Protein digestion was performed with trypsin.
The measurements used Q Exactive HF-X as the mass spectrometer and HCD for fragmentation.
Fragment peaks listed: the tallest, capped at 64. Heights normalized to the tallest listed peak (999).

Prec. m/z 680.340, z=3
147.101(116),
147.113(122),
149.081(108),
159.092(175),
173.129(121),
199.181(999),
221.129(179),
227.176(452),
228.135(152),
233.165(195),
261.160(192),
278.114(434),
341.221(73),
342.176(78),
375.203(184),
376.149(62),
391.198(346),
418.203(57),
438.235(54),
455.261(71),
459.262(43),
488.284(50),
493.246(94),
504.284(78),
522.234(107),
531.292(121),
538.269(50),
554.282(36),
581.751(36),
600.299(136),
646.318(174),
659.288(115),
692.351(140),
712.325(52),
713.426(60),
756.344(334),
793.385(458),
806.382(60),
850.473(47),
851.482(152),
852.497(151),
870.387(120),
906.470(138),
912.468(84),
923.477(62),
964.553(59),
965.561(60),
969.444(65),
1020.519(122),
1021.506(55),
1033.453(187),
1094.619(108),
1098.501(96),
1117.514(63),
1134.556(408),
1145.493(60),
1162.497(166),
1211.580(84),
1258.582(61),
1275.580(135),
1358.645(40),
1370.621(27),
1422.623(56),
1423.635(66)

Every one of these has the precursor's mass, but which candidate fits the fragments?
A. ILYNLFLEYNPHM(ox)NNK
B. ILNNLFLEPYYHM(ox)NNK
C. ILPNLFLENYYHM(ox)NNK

A

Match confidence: near certain
Fragment annotation: a(2) (199.181), b(2) (227.176), internal LYN (391.198), y(6) (756.344), y(2) (261.160), y(8) (1033.453), y(3) (375.203), y(9) (1162.497), y(6)-CH4SO (692.351), y(10) (1275.580), y(1) (147.113), y(7) (870.387), y(5) (659.288), y(4) (522.234), y(9)-CH4SO (1098.501), y(10)-CH4SO (1211.580), b(4) (504.284), internal YNLF (538.269), internal NLFL (488.284), y(11)-CH4SO (1358.645), y(9)++ (581.751)
Further peaks fit a co-eluting peptide: IINNLFDINER/2 at m/z 680.86, with b(3) (341.221), y(3) (418.203), b(4) (455.261), y(4) (531.292), y(5) (646.318), y(6) (793.385), y(7) (906.470), y(8) (1020.519), y(9) (1134.556)